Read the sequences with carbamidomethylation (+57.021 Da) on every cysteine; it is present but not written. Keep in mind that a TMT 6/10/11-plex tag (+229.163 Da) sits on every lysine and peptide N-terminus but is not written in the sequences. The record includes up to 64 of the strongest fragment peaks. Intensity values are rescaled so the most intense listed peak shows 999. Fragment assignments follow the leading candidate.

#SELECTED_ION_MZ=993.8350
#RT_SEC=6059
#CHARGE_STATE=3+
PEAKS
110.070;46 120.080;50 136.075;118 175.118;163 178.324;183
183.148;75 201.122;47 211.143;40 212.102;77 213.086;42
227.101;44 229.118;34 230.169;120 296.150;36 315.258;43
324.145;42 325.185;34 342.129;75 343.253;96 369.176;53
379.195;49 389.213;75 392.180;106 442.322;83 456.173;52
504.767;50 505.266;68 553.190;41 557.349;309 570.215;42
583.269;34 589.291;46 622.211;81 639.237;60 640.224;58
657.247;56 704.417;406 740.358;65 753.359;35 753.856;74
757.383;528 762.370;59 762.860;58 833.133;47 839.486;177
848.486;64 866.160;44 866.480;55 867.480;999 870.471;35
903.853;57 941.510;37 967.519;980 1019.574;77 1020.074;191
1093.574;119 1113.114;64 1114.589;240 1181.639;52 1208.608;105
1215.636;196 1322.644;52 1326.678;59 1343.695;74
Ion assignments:
ion	m/z
y1	175.118
y3	389.213
y5	589.291
y7	757.383
y7(2+)	379.195
y8	870.471
y9	967.519
y10	1114.589
y11	1215.636
y12	1343.695
b1	343.253
b2	442.322
b3	557.349
b4	704.417
b5	867.480
b7	1093.574
b8	1208.608
b9	1322.644
y7-NH3	740.358
y12-NH3	1326.678
a1	315.258
a5	839.486
PI-CO internal	183.148
SL internal	201.122
PI internal	211.143
PE internal	227.101
EV internal	229.118
PED internal	342.129
PAAE internal	369.176
PEDN internal	456.173
PEDNN internal	570.215
PAAEVD internal	583.269
PEDNNS internal	657.247
immonium F	120.080
immonium Y	136.075
tag ion	230.169
Sequence: IVDFYPEDNNSLQTFPIPAAEVDR, very high
Modifications: only the fixed ones | Molecular formula: C132[13C]4H204N31[15N]O43 | Calculated monoisotopic mass: 2978.4865 Da | Mass error: -1.1 ppm | Intensity explained: 76% | Protein: Nuclear receptor 2C2-associated protein (NR2C2AP, Q86WQ0) | Residues the ladder does not order: P6-E7, N10-L12, P18-A19, A20-E21, V22-D23

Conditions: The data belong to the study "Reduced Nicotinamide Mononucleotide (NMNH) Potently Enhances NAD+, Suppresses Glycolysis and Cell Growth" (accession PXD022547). Species: Homo sapiens. Sample details: material: cultured cells. Digestion enzyme: trypsin. Fragmentation: HCD; instrument: Orbitrap Fusion Lumos.